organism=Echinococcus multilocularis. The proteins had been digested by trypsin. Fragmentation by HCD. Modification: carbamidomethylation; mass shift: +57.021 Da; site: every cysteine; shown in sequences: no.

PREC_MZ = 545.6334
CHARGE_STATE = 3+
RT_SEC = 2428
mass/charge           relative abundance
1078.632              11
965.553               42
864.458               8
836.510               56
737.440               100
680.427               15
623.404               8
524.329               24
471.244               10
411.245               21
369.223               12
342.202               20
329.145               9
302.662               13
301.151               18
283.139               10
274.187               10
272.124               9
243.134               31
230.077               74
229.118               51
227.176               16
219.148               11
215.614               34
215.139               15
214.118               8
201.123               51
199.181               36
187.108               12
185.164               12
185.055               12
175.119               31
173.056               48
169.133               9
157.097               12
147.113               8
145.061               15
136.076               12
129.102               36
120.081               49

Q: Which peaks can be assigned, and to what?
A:
* 175.119 = y1 +R
* 274.187 = y2 +V
* 411.245 = y3 +H
* 524.329 = y4 +L
* 623.404 = y5 +V
* 737.440 = y7 +GG
* 369.223 = y7^2
* 836.510 = y8 +V
* 965.553 = y9 +E
* 1078.632 = y10 +L
* 173.056 = b2 +DG
* 230.077 = b3 +G
* 329.145 = b4 +V
* 145.061 = a2
* 301.151 = a4
* 129.102 = internal GV-CO
* 157.097 = internal GV
* 199.181 = internal LL-CO
* 201.123 = internal DL-CO
* 214.118 = internal GGV
* 215.139 = internal LE-CO
* 227.176 = internal LL
* 229.118 = internal DL
* 243.134 = internal LE
* 272.124 = internal GVD
* 342.202 = internal DLL
* 471.244 = internal DLLE

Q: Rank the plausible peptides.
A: DGGVDLLEVGGVLHVR (confidence 99%)